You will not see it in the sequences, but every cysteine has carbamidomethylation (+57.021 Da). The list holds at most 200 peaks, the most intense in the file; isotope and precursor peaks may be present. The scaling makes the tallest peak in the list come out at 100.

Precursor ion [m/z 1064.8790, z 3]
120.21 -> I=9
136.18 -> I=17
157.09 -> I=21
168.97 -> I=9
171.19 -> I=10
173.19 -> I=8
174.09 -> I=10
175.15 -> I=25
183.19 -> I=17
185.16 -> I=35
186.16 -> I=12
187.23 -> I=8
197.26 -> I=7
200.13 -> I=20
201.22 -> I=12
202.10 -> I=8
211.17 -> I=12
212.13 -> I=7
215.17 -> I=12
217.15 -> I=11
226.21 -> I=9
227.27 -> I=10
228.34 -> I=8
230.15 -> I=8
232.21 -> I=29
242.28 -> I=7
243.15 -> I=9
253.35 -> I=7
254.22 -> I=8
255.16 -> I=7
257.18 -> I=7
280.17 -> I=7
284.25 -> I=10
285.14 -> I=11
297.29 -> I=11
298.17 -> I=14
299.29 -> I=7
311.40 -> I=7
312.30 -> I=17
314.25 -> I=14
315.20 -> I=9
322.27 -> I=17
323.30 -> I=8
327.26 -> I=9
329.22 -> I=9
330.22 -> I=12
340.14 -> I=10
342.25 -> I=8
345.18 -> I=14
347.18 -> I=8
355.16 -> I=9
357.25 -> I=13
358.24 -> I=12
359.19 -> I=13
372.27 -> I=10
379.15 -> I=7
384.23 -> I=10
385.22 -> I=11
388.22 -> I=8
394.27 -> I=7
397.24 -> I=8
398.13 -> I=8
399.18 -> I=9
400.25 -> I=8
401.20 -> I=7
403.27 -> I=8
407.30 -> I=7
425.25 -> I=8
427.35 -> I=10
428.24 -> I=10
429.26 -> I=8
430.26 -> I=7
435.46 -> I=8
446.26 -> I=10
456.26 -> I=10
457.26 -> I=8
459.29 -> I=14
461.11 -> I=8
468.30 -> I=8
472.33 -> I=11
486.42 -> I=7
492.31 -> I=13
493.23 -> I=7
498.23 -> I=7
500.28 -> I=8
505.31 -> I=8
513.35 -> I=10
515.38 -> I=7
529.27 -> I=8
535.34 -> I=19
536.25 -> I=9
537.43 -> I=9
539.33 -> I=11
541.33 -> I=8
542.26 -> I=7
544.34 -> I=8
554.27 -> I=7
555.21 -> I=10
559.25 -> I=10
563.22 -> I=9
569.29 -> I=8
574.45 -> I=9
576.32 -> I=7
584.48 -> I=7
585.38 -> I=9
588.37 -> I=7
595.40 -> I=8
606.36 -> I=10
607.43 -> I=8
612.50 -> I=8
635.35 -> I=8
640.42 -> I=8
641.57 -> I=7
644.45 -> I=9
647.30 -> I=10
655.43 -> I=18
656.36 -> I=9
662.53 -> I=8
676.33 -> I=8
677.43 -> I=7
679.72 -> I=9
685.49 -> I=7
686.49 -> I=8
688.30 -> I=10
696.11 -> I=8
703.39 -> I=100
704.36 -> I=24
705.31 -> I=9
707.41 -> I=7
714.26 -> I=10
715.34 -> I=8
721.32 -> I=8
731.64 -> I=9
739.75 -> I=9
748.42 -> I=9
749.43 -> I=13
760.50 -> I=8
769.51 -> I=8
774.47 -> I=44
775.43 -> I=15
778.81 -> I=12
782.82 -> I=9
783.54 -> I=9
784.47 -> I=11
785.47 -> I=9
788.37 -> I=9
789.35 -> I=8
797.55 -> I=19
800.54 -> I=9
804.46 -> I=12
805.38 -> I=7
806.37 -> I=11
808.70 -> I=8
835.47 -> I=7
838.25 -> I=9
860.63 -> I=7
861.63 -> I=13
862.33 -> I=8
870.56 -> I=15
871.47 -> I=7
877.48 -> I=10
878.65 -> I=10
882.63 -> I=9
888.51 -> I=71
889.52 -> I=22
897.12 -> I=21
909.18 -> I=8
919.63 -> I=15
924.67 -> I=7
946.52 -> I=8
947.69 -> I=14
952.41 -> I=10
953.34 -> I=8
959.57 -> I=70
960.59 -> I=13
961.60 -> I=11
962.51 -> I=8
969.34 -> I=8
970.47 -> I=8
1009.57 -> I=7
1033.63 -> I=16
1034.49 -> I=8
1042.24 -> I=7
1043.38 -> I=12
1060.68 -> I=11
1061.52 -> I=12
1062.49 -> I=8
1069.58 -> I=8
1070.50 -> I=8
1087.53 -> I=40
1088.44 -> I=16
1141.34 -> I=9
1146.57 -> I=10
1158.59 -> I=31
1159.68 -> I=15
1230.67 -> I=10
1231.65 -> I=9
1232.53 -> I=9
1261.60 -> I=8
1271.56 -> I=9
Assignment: ALLTNVHGLNLDNW(diox)QAELAQANAPFNLGR
Reliability: fair
Observed mass: 3191.615 Da
Interpreted peaks:
y1 175.15
b2 185.16
y2-NH3 215.17
y2 232.21
b3 298.17
y3-H2O 327.26
y3 345.18
y4 459.29
b5 513.35
y5-H2O 588.37
b6-NH3 595.40
y5 606.36
b6 612.50
y6 703.39
y6 isotope 704.36
b7 749.43
y7 774.47
y7 isotope 775.43
b14 2+ 797.55
y15 2+ 800.54
b15 2+ 861.63
y8 888.51
y8 isotope 889.52
b16 2+ 897.12
b9 919.63
y9 959.57
y9 isotope 960.59
b10 1033.63
b10 isotope 1034.49
y10-H2O 1069.58
y10 1087.53
y10 isotope 1088.44
y11 1158.59
y11 isotope 1159.68

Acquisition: The sample: organism: Salmonella enterica serovar Typhimurium; material: cells; medium: M9CA medium with glucose. The enzyme used for digestion was trypsin. Mass spectrometer used: Orbitrap Fusion Lumos. Fragment masses are of low resolution, good to about 0.5 m/z.